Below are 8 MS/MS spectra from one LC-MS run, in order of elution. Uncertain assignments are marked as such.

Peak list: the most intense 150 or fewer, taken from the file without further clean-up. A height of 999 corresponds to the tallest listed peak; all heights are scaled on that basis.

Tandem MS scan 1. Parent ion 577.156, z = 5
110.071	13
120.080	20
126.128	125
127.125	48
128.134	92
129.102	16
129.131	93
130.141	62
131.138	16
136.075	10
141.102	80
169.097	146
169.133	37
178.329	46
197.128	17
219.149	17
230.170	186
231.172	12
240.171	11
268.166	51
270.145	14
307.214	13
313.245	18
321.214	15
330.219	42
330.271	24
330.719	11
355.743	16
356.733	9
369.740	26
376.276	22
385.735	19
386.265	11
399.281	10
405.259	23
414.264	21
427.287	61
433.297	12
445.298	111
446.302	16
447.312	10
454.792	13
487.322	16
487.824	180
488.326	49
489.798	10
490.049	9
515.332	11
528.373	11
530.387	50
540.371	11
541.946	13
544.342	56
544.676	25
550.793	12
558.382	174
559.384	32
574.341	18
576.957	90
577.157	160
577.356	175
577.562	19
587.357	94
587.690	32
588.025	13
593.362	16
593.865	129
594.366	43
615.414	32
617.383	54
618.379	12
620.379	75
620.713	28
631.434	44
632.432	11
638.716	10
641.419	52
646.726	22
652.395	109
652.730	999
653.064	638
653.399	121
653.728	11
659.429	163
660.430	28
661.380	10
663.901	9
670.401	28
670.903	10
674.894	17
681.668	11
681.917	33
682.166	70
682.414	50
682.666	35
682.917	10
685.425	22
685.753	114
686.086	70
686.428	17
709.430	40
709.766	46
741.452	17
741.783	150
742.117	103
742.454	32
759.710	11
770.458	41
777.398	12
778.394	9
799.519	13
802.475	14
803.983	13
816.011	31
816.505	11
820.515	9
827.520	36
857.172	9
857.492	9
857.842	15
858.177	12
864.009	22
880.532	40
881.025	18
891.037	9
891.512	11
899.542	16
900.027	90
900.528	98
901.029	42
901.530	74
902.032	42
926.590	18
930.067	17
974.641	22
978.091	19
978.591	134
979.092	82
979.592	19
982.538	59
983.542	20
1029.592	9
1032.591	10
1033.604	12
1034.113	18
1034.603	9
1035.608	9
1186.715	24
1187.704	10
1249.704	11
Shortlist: {"K[TMT6plex]SLTPAVPVESK[TMT6plex]PDK[TMT6plex]PSGK[TMT6plex]": "98%"}
Molecular formula: C119[13C]16H229N27[15N]4O36
Order not fixed by the main ion series: K1-S2, P13-D14, P16-S17
Interpreted peaks: 376.28 is y1, 433.30 is y2, 617.38 is y4, 974.64 is y5, 487.82 is y5²⁺, 1186.72 is y7, 593.87 is y7²⁺, 515.33 is y8³⁺, 816.01 is y9²⁺, 544.34 is y9³⁺, 880.53 is y10²⁺, 587.36 is y10³⁺, 930.07 is y11²⁺, 620.38 is y11³⁺, 978.59 is y12²⁺, 652.73 is y12³⁺, 685.75 is y13³⁺, 709.43 is y14³⁺, 741.78 is y15³⁺, 445.30 is b2, 558.38 is b3, 659.43 is b4, 330.22 is b4²⁺, 827.52 is b6, 414.26 is b6²⁺, 926.59 is b7, 427.29 is b2-H2O, 540.37 is b3-H2O, 641.42 is b4-H2O, 321.21 is b4-H2O²⁺, 369.74 is b5-H2O²⁺, 405.26 is b6-H2O²⁺, 454.79 is b7-H2O²⁺, 661.38 is b11-NH3²⁺, 330.27 is a1, 530.39 is a3, 631.43 is a4, 577.16 is precursor⁵⁺, 141.10 is int PA-CO, 169.10 is int PA, 169.13 is int VP-CO, 197.13 is int VP, 268.17 is int PAV, 270.15 is int TPA, 574.34 is int ESK[TMT6plex], 770.46 is int PVESK[TMT6plex], 230.17 is whole tag, 126.13 is reporter ion, 127.13 is reporter ion, 128.13 is reporter ion, 129.13 is reporter ion, 130.14 is reporter ion, 131.14 is reporter ion, 231.17 is whole tag 13C, 330.72 is b4²⁺ 13C, 446.30 is b2 13C, 488.33 is y5²⁺ 13C, 544.68 is y9³⁺ 13C, 559.38 is b3 13C, 577.36 is precursor⁵⁺ 13C, 577.56 is precursor⁵⁺ 13C2, 587.69 is y10³⁺ 13C, 588.03 is y10³⁺ 13C2, 594.37 is y7²⁺ 13C, 620.71 is y11³⁺ 13C, 632.43 is a4 13C, 653.06 is y12³⁺ 13C, 653.40 is y12³⁺ 13C2, 653.73 is y12³⁺ 13C3, 660.43 is b4 13C, 686.09 is y13³⁺ 13C, 709.77 is y14³⁺ 13C, 742.12 is y15³⁺ 13C, 742.45 is y15³⁺ 13C2, 816.51 is y9²⁺ 13C, 881.03 is y10²⁺ 13C, 979.09 is y12²⁺ 13C, 979.59 is y12²⁺ 13C2

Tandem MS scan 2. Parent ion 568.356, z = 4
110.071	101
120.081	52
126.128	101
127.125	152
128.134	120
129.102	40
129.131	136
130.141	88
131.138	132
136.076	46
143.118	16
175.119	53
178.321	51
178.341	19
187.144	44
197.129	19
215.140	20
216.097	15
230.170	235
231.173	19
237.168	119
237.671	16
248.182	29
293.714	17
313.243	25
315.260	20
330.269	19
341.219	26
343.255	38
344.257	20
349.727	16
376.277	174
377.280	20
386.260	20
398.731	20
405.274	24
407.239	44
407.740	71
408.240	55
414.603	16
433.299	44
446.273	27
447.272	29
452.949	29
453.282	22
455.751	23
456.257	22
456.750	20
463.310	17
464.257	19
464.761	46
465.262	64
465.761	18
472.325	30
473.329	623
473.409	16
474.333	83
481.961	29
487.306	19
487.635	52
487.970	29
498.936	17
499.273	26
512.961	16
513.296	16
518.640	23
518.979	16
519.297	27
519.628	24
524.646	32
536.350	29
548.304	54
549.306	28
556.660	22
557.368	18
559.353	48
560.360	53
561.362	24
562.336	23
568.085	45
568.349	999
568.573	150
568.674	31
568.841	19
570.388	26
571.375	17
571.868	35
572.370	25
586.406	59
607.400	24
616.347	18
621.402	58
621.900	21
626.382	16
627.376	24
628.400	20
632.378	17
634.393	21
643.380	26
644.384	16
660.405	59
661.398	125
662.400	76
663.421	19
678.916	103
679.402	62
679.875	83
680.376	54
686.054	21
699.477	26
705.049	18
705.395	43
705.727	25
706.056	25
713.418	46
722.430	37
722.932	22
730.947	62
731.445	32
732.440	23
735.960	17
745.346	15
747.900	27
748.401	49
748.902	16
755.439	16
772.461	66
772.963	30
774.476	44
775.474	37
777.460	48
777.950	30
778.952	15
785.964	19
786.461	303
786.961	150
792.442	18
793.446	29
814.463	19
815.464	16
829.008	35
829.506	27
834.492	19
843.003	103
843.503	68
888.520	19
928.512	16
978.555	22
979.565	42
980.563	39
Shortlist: {"K[TMT6plex]IDQK[TMT6plex]AVDSQILPK[TMT6plex]": "50%", "[TMT6plex]-KIDQK[TMT6plex]AVDSQILPK[TMT6plex]": "40%"}
The fragments leave the site open.
Interpreted peaks, taking the likeliest candidate: 376.28 is y1, 473.33 is y2, 237.17 is y2²⁺, 586.41 is y3, 293.71 is y3²⁺, 536.35 is b5²⁺, 571.87 is b6²⁺, 621.40 is b7²⁺, 414.60 is b7³⁺, 678.92 is b8²⁺, 452.95 is b8³⁺, 722.43 is b9²⁺, 481.96 is b9³⁺, 786.46 is b10²⁺, 524.65 is b10³⁺, 843.00 is b11²⁺, 562.34 is b11³⁺, 632.38 is b13³⁺, 713.42 is b9-H2O²⁺, 777.46 is b10-H2O²⁺, 777.95 is b10-NH3²⁺, 834.49 is b11-NH3²⁺, 330.27 is a1, 216.10 is int SQ, 230.17 is whole tag, 126.13 is reporter ion, 127.13 is reporter ion, 128.13 is reporter ion, 129.13 is reporter ion, 130.14 is reporter ion, 131.14 is reporter ion, 231.17 is whole tag 13C, 237.67 is y2²⁺ 13C, 377.28 is y1 13C, 453.28 is b8³⁺ 13C, 474.33 is y2 13C, 572.37 is b6²⁺ 13C, 621.90 is b7²⁺ 13C, 722.93 is b9²⁺ 13C, 786.96 is b10²⁺ 13C, 843.50 is b11²⁺ 13C

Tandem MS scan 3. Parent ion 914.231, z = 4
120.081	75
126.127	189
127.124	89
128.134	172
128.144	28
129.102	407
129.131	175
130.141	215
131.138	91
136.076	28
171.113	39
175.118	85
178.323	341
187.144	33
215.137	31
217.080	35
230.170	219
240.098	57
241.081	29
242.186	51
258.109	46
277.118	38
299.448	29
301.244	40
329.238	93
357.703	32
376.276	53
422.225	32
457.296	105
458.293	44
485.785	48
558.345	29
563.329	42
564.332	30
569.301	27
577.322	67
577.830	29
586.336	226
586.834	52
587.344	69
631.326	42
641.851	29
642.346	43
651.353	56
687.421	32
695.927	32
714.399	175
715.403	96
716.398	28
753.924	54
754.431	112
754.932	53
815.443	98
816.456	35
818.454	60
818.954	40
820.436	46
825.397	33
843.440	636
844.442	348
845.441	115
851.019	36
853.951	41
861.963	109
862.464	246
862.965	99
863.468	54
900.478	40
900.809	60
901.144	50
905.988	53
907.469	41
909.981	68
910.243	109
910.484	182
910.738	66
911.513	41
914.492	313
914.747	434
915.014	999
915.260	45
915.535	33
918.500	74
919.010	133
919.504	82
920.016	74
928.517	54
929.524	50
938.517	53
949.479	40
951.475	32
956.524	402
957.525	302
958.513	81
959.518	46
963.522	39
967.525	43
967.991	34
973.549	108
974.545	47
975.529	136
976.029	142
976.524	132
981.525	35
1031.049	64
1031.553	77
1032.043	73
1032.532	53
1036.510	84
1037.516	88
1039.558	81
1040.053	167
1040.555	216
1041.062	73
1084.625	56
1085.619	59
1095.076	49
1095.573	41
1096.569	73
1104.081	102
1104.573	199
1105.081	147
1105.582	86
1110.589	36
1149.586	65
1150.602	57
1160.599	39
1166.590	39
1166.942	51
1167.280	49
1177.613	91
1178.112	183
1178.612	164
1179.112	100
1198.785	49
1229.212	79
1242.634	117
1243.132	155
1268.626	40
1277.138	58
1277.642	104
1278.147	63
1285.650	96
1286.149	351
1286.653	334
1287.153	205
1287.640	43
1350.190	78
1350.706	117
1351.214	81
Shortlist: {"VQEQELK[TMT6plex]SEFEQNLSEK[TMT6plex]LSEQELQFR": "99%"}
Molecular formula: C154[13C]8H259N39[15N]2O54
Order not fixed by the main ion series: V1-K7, Q21-E22, L23-F25
Interpreted peaks: 175.12 is y1, 563.33 is y4, 820.44 is y6, 949.48 is y7, 1036.51 is y8, 1149.59 is y9, 753.92 is y10²⁺, 818.45 is y11²⁺, 861.96 is y12²⁺, 918.50 is y13²⁺, 975.53 is y14²⁺, 1039.56 is y15²⁺, 1104.08 is y16²⁺, 1177.61 is y17²⁺, 1285.65 is y19²⁺, 1084.63 is b7, 586.34 is b8²⁺, 1160.60 is b25³⁺, 1031.05 is y15-NH3²⁺, 1095.08 is y16-H2O²⁺, 1277.14 is y19-NH3²⁺, 577.32 is b8-H2O²⁺, 641.85 is b9-H2O²⁺, 642.35 is b9-NH3²⁺, 909.98 is precursor-NH3⁴⁺, 687.42 is int ELK[TMT6plex]S, 120.08 is F immonium, 230.17 is whole tag, 126.13 is reporter ion, 127.12 is reporter ion, 128.13 is reporter ion, 129.13 is reporter ion, 130.14 is reporter ion, 131.14 is reporter ion, 564.33 is y4 13C, 586.83 is b8²⁺ 13C, 818.95 is y11²⁺ 13C, 919.01 is y13²⁺ 13C, 919.50 is y13²⁺ 13C2, 976.03 is y14²⁺ 13C, 976.52 is y14²⁺ 13C2, 1031.55 is y15-NH3²⁺ 13C, 1037.52 is y8 13C, 1040.05 is y15²⁺ 13C, 1040.56 is y15²⁺ 13C2, 1041.06 is y15²⁺ 13C3, 1085.62 is b7 13C, 1095.57 is y16-H2O²⁺ 13C, 1104.57 is y16²⁺ 13C, 1105.08 is y16²⁺ 13C2, 1105.58 is y16²⁺ 13C3, 1178.11 is y17²⁺ 13C, 1178.61 is y17²⁺ 13C2, 1179.11 is y17²⁺ 13C3, 1277.64 is y19-NH3²⁺ 13C, 1278.15 is y19-NH3²⁺ 13C2

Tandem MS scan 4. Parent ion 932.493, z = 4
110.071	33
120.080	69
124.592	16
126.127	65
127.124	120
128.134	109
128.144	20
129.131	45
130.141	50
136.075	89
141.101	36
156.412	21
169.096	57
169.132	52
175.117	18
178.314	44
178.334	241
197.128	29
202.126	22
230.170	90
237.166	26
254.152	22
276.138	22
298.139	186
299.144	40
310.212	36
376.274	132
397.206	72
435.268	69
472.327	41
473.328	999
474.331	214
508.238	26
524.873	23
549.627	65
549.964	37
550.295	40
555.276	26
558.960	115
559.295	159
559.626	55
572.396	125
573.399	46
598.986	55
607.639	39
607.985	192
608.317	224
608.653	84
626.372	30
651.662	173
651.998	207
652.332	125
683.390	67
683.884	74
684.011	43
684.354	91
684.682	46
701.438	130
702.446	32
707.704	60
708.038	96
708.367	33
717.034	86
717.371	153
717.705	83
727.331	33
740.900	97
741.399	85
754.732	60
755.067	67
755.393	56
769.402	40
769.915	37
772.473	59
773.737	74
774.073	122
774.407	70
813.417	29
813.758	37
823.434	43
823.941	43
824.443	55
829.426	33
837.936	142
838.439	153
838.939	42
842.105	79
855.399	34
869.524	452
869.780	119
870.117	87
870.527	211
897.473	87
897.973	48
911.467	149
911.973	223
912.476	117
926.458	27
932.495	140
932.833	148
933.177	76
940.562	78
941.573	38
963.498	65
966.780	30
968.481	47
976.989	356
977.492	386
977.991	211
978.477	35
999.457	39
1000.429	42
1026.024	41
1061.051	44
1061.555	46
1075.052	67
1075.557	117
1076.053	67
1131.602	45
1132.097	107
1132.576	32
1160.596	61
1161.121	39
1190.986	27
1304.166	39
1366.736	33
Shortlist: {"[TMT6plex]-YQC[Carbamidomethyl]VK[TMT6plex]LN[Deamidated]DGHFMPVLGFGTYAPAEVPK[TMT6plex]": "75%", "[TMT6plex]-YQ[Deamidated]C[Carbamidomethyl]VK[TMT6plex]LNDGHFMPVLGFGTYAPAEVPK[TMT6plex]": "20%"}
The fragments leave the site open.
Interpreted peaks, taking the likeliest candidate: 376.27 is y1, 473.33 is y2, 237.17 is y2²⁺, 572.40 is y3, 701.44 is y4, 772.47 is y5, 869.52 is y6, 435.27 is y6²⁺, 940.56 is y7, 683.39 is b7²⁺, 740.90 is b8²⁺, 769.40 is b9²⁺, 837.94 is b10²⁺, 558.96 is b10³⁺, 911.47 is b11²⁺, 607.99 is b11³⁺, 976.99 is b12²⁺, 651.66 is b12³⁺, 684.01 is b13³⁺, 1075.05 is b14²⁺, 717.03 is b14³⁺, 1131.60 is b15²⁺, 754.73 is b15³⁺, 773.74 is b16³⁺, 829.43 is b10-NH3²⁺, 968.48 is b12-NH3²⁺, 1304.17 is b19-NH3²⁺, 932.50 is precursor⁴⁺, 141.10 is int AP-CO, 169.10 is int AP, 169.13 is int PV-CO, 197.13 is int PV, 298.14 is int PAE, 310.21 is int PVL, 397.21 is int PAEV, 110.07 is H immonium, 120.08 is F immonium, 136.08 is Y immonium, 230.17 is whole tag, 126.13 is reporter ion, 127.12 is reporter ion, 128.13 is reporter ion, 129.13 is reporter ion, 130.14 is reporter ion, 299.14 is int PAE 13C, 474.33 is y2 13C, 559.30 is b10³⁺ 13C, 559.63 is b10³⁺ 13C2, 573.40 is y3 13C, 608.32 is b11³⁺ 13C, 608.65 is b11³⁺ 13C2, 652.00 is b12³⁺ 13C, 652.33 is b12³⁺ 13C2, 702.45 is y4 13C, 717.37 is b14³⁺ 13C, 717.71 is b14³⁺ 13C2, 741.40 is b8²⁺ 13C, 755.07 is b15³⁺ 13C, 774.07 is b16³⁺ 13C, 774.41 is b16³⁺ 13C2, 838.44 is b10²⁺ 13C, 838.94 is b10²⁺ 13C2, 870.53 is y6 13C, 911.97 is b11²⁺ 13C, 912.48 is b11²⁺ 13C2, 941.57 is y7 13C, 977.49 is b12²⁺ 13C, 977.99 is b12²⁺ 13C2, 1075.56 is b14²⁺ 13C, 1076.05 is b14²⁺ 13C2, 1132.10 is b15²⁺ 13C

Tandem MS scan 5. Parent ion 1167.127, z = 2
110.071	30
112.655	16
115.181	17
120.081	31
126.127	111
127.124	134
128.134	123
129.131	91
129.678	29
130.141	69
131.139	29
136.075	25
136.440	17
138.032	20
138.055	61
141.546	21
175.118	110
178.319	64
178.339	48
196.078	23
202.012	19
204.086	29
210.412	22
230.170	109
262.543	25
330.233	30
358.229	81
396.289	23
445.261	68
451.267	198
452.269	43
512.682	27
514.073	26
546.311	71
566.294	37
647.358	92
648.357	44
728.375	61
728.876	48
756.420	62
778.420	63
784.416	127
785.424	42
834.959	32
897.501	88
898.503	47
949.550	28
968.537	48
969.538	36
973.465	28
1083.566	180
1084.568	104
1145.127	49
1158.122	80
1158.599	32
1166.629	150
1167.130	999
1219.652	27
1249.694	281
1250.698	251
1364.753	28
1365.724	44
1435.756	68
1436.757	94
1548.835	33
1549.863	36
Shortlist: {"[TMT6plex]-QSTTHLADGPFAVLVDYIR at M+1": "99%"}
Molecular formula: C103[13C]4H167N26[15N]O31
Order not fixed by the main ion series: G9-A12, V13-V15, Y17-I18
Interpreted peaks: 175.12 is y1, 451.27 is y3, 566.29 is y4, 1249.69 is y11, 1435.76 is y13, 1548.84 is y14, 358.23 is b1, 445.26 is b2, 546.31 is b3, 647.36 is b4, 784.42 is b5, 897.50 is b6, 968.54 is b7, 1083.57 is b8, 728.38 is b12²⁺, 330.23 is a1, 756.42 is a5, 1158.12 is precursor-NH3²⁺, 1166.63 is precursor²⁺, 110.07 is H immonium, 120.08 is F immonium, 136.08 is Y immonium, 230.17 is whole tag, 126.13 is reporter ion, 127.12 is reporter ion, 128.13 is reporter ion, 129.13 is reporter ion, 130.14 is reporter ion, 131.14 is reporter ion, 452.27 is y3 13C, 648.36 is b4 13C, 728.88 is b12²⁺ 13C, 785.42 is b5 13C, 898.50 is b6 13C, 969.54 is b7 13C, 1084.57 is b8 13C, 1167.13 is precursor²⁺ 13C, 1250.70 is y11 13C, 1436.76 is y13 13C

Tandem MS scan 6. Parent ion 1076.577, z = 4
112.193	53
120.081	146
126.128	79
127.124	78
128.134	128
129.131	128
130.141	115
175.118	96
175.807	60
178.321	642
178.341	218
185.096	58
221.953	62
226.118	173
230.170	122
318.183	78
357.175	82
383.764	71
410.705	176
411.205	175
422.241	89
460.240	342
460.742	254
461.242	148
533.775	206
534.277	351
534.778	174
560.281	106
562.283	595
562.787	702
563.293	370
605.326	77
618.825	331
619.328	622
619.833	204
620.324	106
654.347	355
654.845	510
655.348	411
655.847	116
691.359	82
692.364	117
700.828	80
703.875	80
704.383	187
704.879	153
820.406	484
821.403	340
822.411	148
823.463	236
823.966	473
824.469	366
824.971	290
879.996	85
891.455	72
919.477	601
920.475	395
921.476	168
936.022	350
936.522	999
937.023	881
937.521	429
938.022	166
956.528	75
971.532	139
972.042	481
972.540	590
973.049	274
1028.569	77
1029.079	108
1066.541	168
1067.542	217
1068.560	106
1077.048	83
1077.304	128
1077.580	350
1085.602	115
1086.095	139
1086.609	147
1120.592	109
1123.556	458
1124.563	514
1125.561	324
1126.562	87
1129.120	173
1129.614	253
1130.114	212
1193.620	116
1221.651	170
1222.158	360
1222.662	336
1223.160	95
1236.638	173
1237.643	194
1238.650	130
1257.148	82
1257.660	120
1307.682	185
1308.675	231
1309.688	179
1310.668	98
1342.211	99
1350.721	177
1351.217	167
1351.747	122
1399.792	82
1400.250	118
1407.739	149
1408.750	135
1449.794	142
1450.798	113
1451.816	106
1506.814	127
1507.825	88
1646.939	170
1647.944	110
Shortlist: {"[TMT6plex]-DAFQEVFGLAVVVGEAGQSNIAPQPVGYAAGLK[TMT6plex]GAQER at M+1": "50%", "[TMT6plex]-DAFQEVFGLAVVVGEAGQSN[Deamidated]IAPQPVGYAAGLK[TMT6plex]GAQER": "30%", "[TMT6plex]-DAFQEVFGLAVVVGEAGQSNIAPQ[Deamidated]PVGYAAGLK[TMT6plex]GAQER": "5%", "anything else": "15%"}
Interpreted peaks, taking the likeliest candidate: 175.12 is y1, 560.28 is y5, 1449.79 is y12, 823.46 is y14²⁺, 936.02 is y16²⁺, 971.53 is y17²⁺, 691.36 is b4, 820.41 is b5, 919.48 is b6, 1066.54 is b7, 1123.56 is b8, 1236.64 is b9, 1307.68 is b10, 318.18 is int FGL, 357.18 is int QEV, 422.24 is int PQPV, 120.08 is F immonium, 230.17 is whole tag, 126.13 is reporter ion, 127.12 is reporter ion, 128.13 is reporter ion, 129.13 is reporter ion, 130.14 is reporter ion, 692.36 is b4 13C, 821.40 is b5 13C, 822.41 is b5 13C2, 823.97 is y14²⁺ 13C, 824.47 is y14²⁺ 13C2, 824.97 is y14²⁺ 13C3, 920.48 is b6 13C, 921.48 is b6 13C2, 936.52 is y16²⁺ 13C, 937.02 is y16²⁺ 13C2, 937.52 is y16²⁺ 13C3, 972.04 is y17²⁺ 13C, 972.54 is y17²⁺ 13C2, 973.05 is y17²⁺ 13C3, 1067.54 is b7 13C, 1124.56 is b8 13C, 1125.56 is b8 13C2, 1126.56 is b8 13C3, 1237.64 is b9 13C, 1238.65 is b9 13C2, 1308.68 is b10 13C, 1309.69 is b10 13C2, 1450.80 is y12 13C

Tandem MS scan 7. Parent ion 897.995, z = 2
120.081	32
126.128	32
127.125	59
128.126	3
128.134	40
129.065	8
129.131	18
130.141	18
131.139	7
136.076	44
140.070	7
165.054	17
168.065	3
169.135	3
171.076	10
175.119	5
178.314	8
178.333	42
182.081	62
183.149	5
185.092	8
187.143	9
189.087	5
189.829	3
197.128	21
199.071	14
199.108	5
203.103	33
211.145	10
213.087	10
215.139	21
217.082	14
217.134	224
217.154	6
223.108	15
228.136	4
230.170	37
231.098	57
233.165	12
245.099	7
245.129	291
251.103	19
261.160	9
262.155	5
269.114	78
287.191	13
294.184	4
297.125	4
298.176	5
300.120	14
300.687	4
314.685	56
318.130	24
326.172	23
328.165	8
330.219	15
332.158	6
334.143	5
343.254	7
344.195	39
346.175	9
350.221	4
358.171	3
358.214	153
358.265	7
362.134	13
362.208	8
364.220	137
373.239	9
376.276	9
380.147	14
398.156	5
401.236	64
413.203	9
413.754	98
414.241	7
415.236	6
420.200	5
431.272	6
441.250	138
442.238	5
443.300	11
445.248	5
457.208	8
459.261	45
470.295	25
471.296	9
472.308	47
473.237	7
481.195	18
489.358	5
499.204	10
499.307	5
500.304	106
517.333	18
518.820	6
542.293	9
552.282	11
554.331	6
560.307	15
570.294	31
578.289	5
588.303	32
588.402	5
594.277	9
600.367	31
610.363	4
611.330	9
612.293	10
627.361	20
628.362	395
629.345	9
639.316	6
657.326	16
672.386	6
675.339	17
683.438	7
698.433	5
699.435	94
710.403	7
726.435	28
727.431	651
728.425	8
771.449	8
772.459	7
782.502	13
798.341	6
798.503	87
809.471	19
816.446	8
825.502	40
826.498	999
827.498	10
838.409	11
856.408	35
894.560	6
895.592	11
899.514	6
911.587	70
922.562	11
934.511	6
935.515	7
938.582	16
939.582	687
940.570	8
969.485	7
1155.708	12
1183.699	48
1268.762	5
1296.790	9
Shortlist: {"[TMT6plex]-GNVQVVIPFLTESY": "99%"}
Molecular formula: C81[13C]4H132N17[15N]O24
Termini: one end was not made by the enzyme
Order not fixed by the main ion series: P8-F9
Interpreted peaks: 182.08 is y1, 269.11 is y2, 398.16 is y3, 499.20 is y4, 612.29 is y5, 856.41 is y7, 969.49 is y8, 287.19 is b1, 401.24 is b2, 500.30 is b3, 628.36 is b4, 727.43 is b5, 826.50 is b6, 939.58 is b7, 1183.70 is b9, 1296.79 is b10, 251.10 is y2-H2O, 380.15 is y3-H2O, 481.20 is y4-H2O, 594.28 is y5-H2O, 611.33 is b4-NH3, 710.40 is b5-NH3, 809.47 is b6-NH3, 922.56 is b7-NH3, 373.24 is a2, 472.31 is a3, 600.37 is a4, 699.44 is a5, 798.50 is a6, 911.59 is a7, 1155.71 is a9, 183.15 is int IP-CO, 187.14 is int LT-CO, 189.09 is int ES-CO, 197.13 is int LT-H2O, 199.07 is int ES-H2O, 203.10 is int TE-CO, 211.15 is int IP, 213.09 is int TE-H2O, 215.14 is int LT, 217.08 is int ES, 217.13 is int PF-CO, 228.14 is int VQ, 231.10 is int TE, 233.17 is int FL-CO, 245.13 is int PF, 261.16 is int FL, 300.12 is int TES-H2O, 318.13 is int TES, 344.20 is int FLT-H2O, 358.21 is int IPF, 362.21 is int FLT, 459.26 is int PFLT, 471.30 is int IPFL, 588.30 is int PFLTE, 675.34 is int PFLTES, 120.08 is F immonium, 136.08 is Y immonium, 230.17 is whole tag, 126.13 is reporter ion, 127.13 is reporter ion, 128.13 is reporter ion, 128.13 is reporter ion, 129.13 is reporter ion, 130.14 is reporter ion, 131.14 is reporter ion, 827.50 is b6 13C

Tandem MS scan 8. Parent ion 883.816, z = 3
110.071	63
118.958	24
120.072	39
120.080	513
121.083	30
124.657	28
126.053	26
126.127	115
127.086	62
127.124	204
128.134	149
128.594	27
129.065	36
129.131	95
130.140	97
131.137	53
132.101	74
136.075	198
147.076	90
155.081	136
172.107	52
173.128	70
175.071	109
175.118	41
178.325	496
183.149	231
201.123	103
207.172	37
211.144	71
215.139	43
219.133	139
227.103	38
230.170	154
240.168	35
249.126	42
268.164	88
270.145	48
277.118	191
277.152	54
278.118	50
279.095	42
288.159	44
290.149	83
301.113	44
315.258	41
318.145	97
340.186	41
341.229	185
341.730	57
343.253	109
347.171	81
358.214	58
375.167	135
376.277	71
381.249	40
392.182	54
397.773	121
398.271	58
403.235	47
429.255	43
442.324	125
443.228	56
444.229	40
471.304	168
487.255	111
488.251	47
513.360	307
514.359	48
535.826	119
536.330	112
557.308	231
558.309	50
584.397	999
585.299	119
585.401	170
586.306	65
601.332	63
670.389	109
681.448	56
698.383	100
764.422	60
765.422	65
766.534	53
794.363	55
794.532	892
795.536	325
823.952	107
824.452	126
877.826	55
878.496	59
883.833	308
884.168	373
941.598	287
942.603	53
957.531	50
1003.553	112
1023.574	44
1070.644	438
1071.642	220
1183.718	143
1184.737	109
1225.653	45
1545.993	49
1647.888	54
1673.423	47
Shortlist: {"[TMT6plex]-LVAAPLFELYDNAPGYGPIISSL": "99%"}
Molecular formula: C123[13C]4H194N25[15N]O35
Termini: one end was not made by the enzyme
Order not fixed by the main ion series: Y10-A13, P14-S21
Interpreted peaks: 132.10 is y1, 219.13 is y2, 1003.55 is y10, 343.25 is b1, 442.32 is b2, 513.36 is b3, 584.40 is b4, 681.45 is b5, 794.53 is b6, 941.60 is b7, 1070.64 is b8, 1183.72 is b9, 201.12 is y2-H2O, 288.16 is y3-H2O, 315.26 is a1, 766.53 is a6, 127.09 is int PG-CO, 147.08 is int SS-CO, 155.08 is int PG, 175.07 is int SS, 183.15 is int PL-CO, 211.14 is int PL, 268.16 is int GPI, 277.12 is int FE, 277.15 is int LY, 279.10 is int YD, 301.11 is int DNA, 318.15 is int PGY, 358.21 is int PLF, 375.17 is int PGYG, 381.25 is int GPII, 392.18 is int LYD, 487.26 is int PLFE, 585.30 is int PGYGPI, 120.08 is F immonium, 136.08 is Y immonium, 230.17 is whole tag, 126.13 is reporter ion, 127.12 is reporter ion, 128.13 is reporter ion, 129.13 is reporter ion, 130.14 is reporter ion, 131.14 is reporter ion, 121.08 is F immonium 13C, 278.12 is int FE 13C, 514.36 is b3 13C, 585.40 is b4 13C, 586.31 is int PGYGPI 13C, 795.54 is b6 13C, 942.60 is b7 13C, 1071.64 is b8 13C

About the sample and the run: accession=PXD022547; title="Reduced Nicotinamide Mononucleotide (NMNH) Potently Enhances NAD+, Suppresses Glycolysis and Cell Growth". The sample was taken from Homo sapiens. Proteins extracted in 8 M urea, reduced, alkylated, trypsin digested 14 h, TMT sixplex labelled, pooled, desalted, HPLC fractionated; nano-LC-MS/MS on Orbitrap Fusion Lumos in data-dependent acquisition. The sample: material: cultured cells. Protein cleavage by trypsin. Fragmentation by HCD; spectra measured on Orbitrap Fusion Lumos.